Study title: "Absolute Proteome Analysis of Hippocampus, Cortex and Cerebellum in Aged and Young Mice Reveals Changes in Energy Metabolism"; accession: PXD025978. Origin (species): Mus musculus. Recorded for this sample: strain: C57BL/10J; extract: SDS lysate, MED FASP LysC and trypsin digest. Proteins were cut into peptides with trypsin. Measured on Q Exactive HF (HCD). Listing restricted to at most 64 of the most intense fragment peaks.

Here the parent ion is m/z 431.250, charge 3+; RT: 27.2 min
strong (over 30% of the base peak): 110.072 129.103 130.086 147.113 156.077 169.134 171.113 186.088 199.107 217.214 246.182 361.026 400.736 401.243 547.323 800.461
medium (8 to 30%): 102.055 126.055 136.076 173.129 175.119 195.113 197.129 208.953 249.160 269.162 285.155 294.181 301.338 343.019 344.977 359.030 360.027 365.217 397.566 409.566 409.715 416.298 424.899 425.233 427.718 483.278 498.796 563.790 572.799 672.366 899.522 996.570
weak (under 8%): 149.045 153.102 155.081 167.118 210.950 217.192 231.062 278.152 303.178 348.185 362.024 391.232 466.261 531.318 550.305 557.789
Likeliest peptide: TPPPVPPRTTTK
ID confidence: 90%
Elemental formula: C58H98N16O17 | Monoisotopic mass: 1290.7296 Da | Share of listed intensity explained: 39% | Backbone bonds with an ion: 6 of 11 | Protein match: Disks large-associated protein 1 (Dlgap1, Q9D415) | Species: Mus musculus | Neutral mass: 1290.728 Da | Order taken from the database: P6-T11
Peak assignments: 129.103 y1-H2O+; 130.086 y1-NH3+; 147.113 y1+; 171.113 a2+; 199.107 b2+; 278.152 b3-H2O+; 294.181 PPV internal; 365.217 y10+++; 391.232 PPPV internal; 397.566 y11+++; 400.736 y7++; 498.796 y9++; 547.323 y10++; 800.461 y7+; 899.522 y8+